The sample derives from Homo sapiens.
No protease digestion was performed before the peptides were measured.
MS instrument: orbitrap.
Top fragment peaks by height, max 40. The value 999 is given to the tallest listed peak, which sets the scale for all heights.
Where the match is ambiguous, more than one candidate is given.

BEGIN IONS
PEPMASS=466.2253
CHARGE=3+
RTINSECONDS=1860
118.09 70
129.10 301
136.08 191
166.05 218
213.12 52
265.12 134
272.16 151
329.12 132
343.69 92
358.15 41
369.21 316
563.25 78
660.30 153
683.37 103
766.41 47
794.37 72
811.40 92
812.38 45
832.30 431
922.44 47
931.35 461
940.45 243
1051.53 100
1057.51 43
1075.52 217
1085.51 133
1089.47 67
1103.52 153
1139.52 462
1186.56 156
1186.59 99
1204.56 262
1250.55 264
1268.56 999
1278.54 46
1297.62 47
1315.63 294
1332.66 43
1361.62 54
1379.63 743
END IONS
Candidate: KEYERFSKYM[+15.9949]
P(correct): 0.99
Molecular formula: C63H93N15O19S
Precursor error: +3.4 ppm
Explained intensity: 43%
Bond coverage: 5 of 9
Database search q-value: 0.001
Peaks accounted for: 166.05 [y1]; 329.12 [y2]; 1139.52 [y8]; 1268.56 [y9]; 940.45 [b7]; 265.12 [y2-64]; 1075.52 [y8-64]; 1204.56 [y9-64]; 1250.55 [y9-18]; 922.44 [b7-18]; 1051.53 [b8-17]; 136.08 [immonium Y]